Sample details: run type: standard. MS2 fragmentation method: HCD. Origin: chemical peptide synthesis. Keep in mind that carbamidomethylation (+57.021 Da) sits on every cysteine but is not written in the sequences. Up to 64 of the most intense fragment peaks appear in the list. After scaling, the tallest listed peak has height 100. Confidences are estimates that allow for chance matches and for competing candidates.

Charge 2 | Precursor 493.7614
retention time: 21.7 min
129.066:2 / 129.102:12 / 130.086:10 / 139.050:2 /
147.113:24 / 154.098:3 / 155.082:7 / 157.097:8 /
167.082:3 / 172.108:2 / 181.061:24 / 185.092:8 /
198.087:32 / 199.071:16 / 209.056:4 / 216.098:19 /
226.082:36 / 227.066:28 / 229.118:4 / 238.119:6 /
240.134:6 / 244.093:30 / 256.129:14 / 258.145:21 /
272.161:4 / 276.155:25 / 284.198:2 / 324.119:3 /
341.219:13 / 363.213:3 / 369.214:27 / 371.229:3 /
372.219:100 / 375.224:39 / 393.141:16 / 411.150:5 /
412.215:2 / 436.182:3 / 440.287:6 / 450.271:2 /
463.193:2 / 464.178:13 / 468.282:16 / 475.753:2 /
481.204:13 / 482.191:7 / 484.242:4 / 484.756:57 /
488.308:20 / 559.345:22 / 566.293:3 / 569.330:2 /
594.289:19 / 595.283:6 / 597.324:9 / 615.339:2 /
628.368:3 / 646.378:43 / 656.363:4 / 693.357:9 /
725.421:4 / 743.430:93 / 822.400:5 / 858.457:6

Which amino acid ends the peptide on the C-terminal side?
K (lysine).

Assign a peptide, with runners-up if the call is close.
1) QDPSAIVEK - firm

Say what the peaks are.
129.102 y1-H2O | 130.086 y1-NH3 | 147.113 y1 | 157.097 int(PS-CO) | 167.082 int(PS-H2O) | 185.092 int(PS) | 216.098 a2 | 226.082 b2-H2O | 227.066 b2-NH3 | 229.118 int(VE) | 238.119 int(PSA-H2O) | 244.093 b2 | 256.129 int(PSA) | 258.145 y2-H2O | 272.161 int(SAI) | 276.155 y2 | 284.198 int(AIV) | 324.119 b3-NH3 | 363.213 y7-H2O(2+) | 369.214 int(PSAI) | 371.229 int(SAIV) | 372.219 y7(2+) | 375.224 y3 | 411.150 b4-NH3 | 468.282 int(PSAIV) | 481.204 b5-H2O | 482.191 b5-NH3 | 484.756 parent-H2O(2+) | 488.308 y4 | 559.345 y5 | 594.289 b6-H2O | 597.324 int(PSAIVE) | 628.368 y6-H2O | 646.378 y6 | 693.357 b7-H2O | 725.421 y7-H2O | 743.430 y7 | 822.400 b8-H2O | 858.457 y8

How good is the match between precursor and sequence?
That is an error of +0.2 ppm, since the calculated m/z is 493.7613.